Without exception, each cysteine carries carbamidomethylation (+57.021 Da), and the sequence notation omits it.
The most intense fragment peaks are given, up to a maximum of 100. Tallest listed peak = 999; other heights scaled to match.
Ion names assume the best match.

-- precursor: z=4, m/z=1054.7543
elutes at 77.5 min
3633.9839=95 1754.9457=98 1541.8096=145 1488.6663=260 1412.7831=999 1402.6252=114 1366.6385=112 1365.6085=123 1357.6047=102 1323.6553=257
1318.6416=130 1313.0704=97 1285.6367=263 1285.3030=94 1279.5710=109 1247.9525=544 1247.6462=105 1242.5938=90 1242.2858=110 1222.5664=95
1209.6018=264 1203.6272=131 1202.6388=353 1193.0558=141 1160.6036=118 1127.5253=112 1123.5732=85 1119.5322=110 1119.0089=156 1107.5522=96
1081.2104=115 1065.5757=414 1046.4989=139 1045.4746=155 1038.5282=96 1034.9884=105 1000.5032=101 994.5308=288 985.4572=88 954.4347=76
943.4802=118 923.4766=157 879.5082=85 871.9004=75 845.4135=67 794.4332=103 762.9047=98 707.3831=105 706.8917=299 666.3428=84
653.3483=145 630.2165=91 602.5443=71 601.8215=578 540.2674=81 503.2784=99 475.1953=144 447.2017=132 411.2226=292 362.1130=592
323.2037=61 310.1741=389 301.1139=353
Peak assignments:
* 310.1741 = y2
* 411.2226 = y3
* 540.2674 = y4
* 653.3483 = y5
* 879.5082 = y7
* 994.5308 = y8
* 1065.5757 = y9
* 1202.6388 = y10
* 601.8215 = y10++
* 1412.7831 = y12
* 706.8917 = y12++
* 1541.8096 = y13
* 1754.9457 = y15
* 943.4802 = y16++
* 1123.5732 = y28+++
* 1209.6018 = y30+++
* 1247.9525 = y31+++
* 1285.6367 = y32+++
* 1323.6553 = y33+++
* 362.1130 = b3
* 475.1953 = b4
* 1402.6252 = b23++
* 762.9047 = y13-NH3++
* 1279.5710 = b21-H2O++
* 447.2017 = a4
Sequence: SCNLDEQ[Deamidated]QELVERDDEKQLMNVEPIHADILLETYK [very low, 30%] / SCNLDEQQ[Deamidated]ELVERDDEKQLMNVEPIHADILLETYK [very low, 30%] / SCNLDEQQELVERDDEKQ[Deamidated]LMNVEPIHADILLETYK [very low, 30%]
The doubt is over which residue is modified.
From protein: Receptor-type tyrosine-protein phosphatase C (PTPRC, P08575) | Location: 609-643

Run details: Sample from Homo sapiens. Conditions of this sample: clinical group: rheumatoid arthritis; material: CD4+ T cells; method: LC-MS/MS Q Exactive. Proteins were digested with trypsin. The experiment used HCD for fragmentation.